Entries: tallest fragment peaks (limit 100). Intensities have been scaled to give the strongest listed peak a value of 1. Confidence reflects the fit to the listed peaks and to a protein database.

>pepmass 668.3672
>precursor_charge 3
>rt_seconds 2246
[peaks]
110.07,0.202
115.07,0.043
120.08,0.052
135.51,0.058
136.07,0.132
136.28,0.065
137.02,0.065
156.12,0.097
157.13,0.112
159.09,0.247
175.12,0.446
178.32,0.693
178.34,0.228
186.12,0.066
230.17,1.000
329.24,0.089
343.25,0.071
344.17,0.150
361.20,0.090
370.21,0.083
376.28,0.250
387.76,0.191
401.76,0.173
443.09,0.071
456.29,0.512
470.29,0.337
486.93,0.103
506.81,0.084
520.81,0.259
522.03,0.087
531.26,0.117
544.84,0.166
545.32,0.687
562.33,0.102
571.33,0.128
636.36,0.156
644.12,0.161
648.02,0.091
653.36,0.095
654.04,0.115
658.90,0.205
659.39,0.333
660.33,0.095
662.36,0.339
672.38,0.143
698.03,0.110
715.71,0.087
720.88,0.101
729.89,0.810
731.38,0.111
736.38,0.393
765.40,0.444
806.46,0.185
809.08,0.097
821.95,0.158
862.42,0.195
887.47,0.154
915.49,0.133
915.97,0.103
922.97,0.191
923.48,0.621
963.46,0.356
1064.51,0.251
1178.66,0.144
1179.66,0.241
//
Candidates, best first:
1) [TMT6plex]-SK[TMT6plex]GAHTTMADALWR [0.99]
Modified residues: a TMT 6/10/11-plex tag on the N-terminus and a TMT 6/10/11-plex tag on K2 | Calculated mass: 2002.0824 Da | Matched intensity: 49% | Cleavages seen: 10 of 13 | Neutral mass: 2002.080 Da | Stretches of unproven order: S1-A4
Fragment ions: [(110.07, "imm H"), (159.09, "imm W"), (175.12, "y1"), (230.17, "cleaved tag"), (344.17, "y2-NH3"), (361.20, "y2"), (401.76, "b4++"), (470.29, "b5++"), (520.81, "b6++"), (545.32, "y4"), (562.33, "b7-H2O++"), (571.33, "b7++"), (660.33, "y5"), (662.36, "parent-H2O+++"), (672.38, "b9++"), (720.88, "b10-H2O++"), (729.89, "b10++"), (731.38, "y6"), (765.40, "b11++"), (821.95, "b12++"), (862.42, "y7"), (963.46, "y8"), (1064.51, "y9")]

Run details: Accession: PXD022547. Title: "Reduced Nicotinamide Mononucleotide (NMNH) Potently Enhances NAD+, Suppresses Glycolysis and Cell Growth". The sample material stems from Homo sapiens. Protease used: trypsin. The fragmentation method was HCD, and the measurements were made on Orbitrap Fusion Lumos.